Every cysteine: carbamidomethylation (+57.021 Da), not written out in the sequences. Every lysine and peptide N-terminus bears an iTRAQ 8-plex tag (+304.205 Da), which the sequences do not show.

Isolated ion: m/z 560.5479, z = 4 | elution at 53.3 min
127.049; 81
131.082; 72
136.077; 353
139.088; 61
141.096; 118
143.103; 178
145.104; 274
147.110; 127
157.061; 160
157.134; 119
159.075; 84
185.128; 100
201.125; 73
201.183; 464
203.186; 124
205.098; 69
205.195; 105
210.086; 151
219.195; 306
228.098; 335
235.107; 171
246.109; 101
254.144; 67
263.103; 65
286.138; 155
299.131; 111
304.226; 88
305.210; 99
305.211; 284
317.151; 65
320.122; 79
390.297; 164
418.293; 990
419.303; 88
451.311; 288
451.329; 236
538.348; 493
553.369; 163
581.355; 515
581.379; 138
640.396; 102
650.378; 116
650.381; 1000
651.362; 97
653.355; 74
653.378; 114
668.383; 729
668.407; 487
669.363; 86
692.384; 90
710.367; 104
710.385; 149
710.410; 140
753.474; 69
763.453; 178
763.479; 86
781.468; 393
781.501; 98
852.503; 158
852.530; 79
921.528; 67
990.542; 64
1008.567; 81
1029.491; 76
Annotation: 451.311 y1 +K, 538.348 y2 +S, 653.378 y3 +D, 710.410 y4 +G, 1029.491 y7 +GDF, 418.293 b1 +L, 581.355 b2 +Y, 668.383 b3 +S, 781.468 b4 +I, 852.503 b5 +A, 692.384 y4-H2O, 650.381 b3-H2O, 763.453 b4-H2O, 921.528 b6-H2O, 1008.567 b7-H2O, 390.297 a1, 553.369 a2, 640.396 a3, 753.474 a4, 131.082 internal AS-CO, 157.134 internal IA-CO, 159.075 internal AS, 185.128 internal IA, 201.125 internal SI, 205.098 internal FG, 228.098 internal ASS-H2O, 235.107 internal DF-CO, 246.109 internal ASS, 263.103 internal DF, 286.138 internal LGD, 320.122 internal GDF, 136.077 imm Y, 305.210 intact tag, 419.303 b1 iso1
Interpretation: LYSIASSALGDFGDSK
ID confidence: 0.99
Mods: only the fixed ones | Chemical formula: C86[13C]14H159N23[15N]2O32 | Calculated monoisotopic mass: 2238.1993 Da | Error: -16.4 ppm | Backbone bonds with an ion: 10 of 15 | Residues the ladder does not order: S6-L9, G10-F12

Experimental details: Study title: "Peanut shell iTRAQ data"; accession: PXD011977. Source species: Arachis hypogaea. Sample details: run type: fraction series; material: shell; extract: high-pH reversed-phase peptide fraction; itraq channels: mixed treatment conditions. Cleaved with trypsin. The measurements were made on TripleTOF 5600.